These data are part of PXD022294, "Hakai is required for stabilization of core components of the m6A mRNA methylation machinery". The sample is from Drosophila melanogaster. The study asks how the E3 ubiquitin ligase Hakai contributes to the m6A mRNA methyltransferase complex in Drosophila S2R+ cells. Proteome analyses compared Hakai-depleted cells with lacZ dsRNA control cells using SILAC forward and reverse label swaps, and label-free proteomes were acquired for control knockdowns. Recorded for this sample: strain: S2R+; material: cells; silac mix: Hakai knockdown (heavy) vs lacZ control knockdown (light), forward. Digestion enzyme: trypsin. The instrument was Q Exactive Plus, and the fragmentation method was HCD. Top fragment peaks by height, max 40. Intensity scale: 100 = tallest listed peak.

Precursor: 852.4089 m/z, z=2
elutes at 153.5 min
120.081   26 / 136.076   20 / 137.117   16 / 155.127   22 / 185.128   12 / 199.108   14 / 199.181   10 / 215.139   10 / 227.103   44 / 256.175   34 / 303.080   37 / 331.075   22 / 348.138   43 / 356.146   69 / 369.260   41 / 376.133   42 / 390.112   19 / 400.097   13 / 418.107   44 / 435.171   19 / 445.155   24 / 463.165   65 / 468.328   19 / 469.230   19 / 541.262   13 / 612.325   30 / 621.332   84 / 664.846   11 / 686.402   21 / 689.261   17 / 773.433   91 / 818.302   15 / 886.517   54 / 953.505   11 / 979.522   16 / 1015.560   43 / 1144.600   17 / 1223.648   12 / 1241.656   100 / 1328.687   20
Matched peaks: 155.127 is y1; 256.175 is y2; 369.260 is y3; 468.328 is y4; 686.402 is y6; 773.433 is y7; 886.517 is y8; 1015.560 is y9; 1144.600 is y10; 1241.656 is y11; 621.332 is y11++; 1328.687 is y12; 664.846 is y12++; 376.133 is b2; 463.165 is b3; 689.261 is b5; 818.302 is b6; 137.117 is y1-H2O; 1223.648 is y11-H2O; 612.325 is y11-H2O++; 445.155 is b3-H2O; 348.138 is a2; 435.171 is a3; 199.108 is PE-CO internal; 215.139 is LT internal; 227.103 is PE internal; 356.146 is PEE internal; 469.230 is PEEI internal; 120.081 is F immonium
First choice: C(+125.05)FSPEEISSMVLTK(+8.01)
Chance of being right: 99%
PTMs: N-ethylmaleimide on C1 and a heavy SILAC label on K14
Formula: C68[13C]6H118N14[15N]2O25S2
Backbone bonds with an ion: 11 of 13
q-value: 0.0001
Protein: Heat shock protein 68 (Hsp68, O97125)
Protein positions: 110-123
Precursor neutral mass: 1702.803 Da
Stretches of unproven order: C1-F2, S9-M10